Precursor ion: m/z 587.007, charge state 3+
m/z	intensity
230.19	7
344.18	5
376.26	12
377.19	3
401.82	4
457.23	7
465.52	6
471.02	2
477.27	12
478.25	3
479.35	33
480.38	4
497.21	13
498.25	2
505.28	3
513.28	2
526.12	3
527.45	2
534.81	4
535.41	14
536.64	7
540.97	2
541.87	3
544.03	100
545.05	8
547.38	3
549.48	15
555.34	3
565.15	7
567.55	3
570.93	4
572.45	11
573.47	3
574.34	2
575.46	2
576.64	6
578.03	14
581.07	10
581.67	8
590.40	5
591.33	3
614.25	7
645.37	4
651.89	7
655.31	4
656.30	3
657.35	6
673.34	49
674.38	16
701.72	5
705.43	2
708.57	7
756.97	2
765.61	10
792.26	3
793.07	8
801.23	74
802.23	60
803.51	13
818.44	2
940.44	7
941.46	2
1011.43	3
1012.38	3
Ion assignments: 376.26 y1 +K[+229.1629] | 477.27 y2 +T | 590.40 y3 +I | 705.43 y4 +D | 544.03 y7^2+ +QRP | 651.89 y9^2+ +SE | 344.18 b1 +[+229.1629]-N | 457.23 b2 +L | 673.34 b4 +SE | 801.23 b5 +Q | 479.35 b6^2+ +R | 655.31 b4-18 | 581.07 precursor-18^3+ | 377.19 y1 isotope | 478.25 y2 isotope | 674.38 b4 isotope
Suggested sequence: [+229.1629]-NLSEQRPDITK[+229.1629]
ID confidence: 99%
Lower-ranked matches: -
Modifications: a TMT 6/10/11-plex tag on the N-terminus and a TMT 6/10/11-plex tag on K11
Calculated monoisotopic mass: 1758.0041 Da
Matched intensity: 52%
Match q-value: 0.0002

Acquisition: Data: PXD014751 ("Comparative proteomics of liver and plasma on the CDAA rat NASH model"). Species sampled: Rattus norvegicus. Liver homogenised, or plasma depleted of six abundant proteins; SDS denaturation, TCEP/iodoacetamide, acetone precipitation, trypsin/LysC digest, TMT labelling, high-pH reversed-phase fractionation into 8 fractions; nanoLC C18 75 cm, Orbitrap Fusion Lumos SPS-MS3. Recorded for this sample: strain: Han Wistar (RjHan:WI); time: 12 weeks on diet; diet: CDAA and CSAA animals mixed in one TMT plex. Digestion: trypsin. For these measurements the instrument was Orbitrap Fusion Lumos and fragmentation was done by CID. Fragment tolerance: 0.5 m/z.